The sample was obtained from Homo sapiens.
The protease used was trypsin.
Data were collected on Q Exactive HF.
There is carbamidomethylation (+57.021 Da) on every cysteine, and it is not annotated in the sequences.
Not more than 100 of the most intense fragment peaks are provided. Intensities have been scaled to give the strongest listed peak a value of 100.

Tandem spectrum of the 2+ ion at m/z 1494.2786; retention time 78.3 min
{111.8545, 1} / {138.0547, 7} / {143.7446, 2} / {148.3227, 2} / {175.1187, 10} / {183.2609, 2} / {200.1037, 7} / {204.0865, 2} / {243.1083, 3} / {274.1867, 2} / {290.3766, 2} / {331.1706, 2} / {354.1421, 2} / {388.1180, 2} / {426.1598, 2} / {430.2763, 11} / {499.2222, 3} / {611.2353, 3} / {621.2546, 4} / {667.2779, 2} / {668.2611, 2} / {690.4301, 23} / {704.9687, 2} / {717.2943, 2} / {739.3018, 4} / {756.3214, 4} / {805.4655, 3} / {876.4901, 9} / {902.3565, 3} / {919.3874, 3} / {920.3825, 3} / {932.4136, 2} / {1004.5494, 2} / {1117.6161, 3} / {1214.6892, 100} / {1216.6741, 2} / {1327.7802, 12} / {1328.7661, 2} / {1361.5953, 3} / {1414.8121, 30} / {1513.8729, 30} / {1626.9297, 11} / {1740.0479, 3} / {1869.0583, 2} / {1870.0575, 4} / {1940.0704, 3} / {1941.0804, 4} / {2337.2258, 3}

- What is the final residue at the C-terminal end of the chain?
  R, arginine.

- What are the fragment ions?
  175.1187  y1 +R
274.1867  y2 +V
430.2763  y4 +GV
690.4301  y6 +FI
805.4655  y7 +D
876.4901  y8 +A
1004.5494  y9 +Q
1117.6161  y10 +L
1214.6892  y11 +P
1327.7802  y12 +I
1414.8121  y13 +S
1513.8729  y14 +V
1626.9297  y15 +I
1740.0479  y16 +L
1869.0583  y17 +E
200.1037  b2 +AQ
499.2222  b5 +NQG
756.3214  b8 +EGA
919.3874  b9 +Y
1361.5953  b13
611.2353  b6-NH3
667.2779  b7-H2O
668.2611  b7-NH3
739.3018  b8-NH3
902.3565  b9-NH3
243.1083  internal-QN
1870.0575  y17 isotope

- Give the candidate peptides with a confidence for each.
    AQNQGEGAYEAELIVSIPLQADFIGVVR (almost certain)

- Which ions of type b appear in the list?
  b2, b5, b8, b9 and b13.

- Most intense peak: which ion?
  At m/z 1214.6892 the ion is y11, which denotes the last 11 residues (PLQADFIGVVR), charge 1+.

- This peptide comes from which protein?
  Integrin alpha-V (ITGAV, P06756), residues 661 to 688.

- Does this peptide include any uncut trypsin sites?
  None were missed.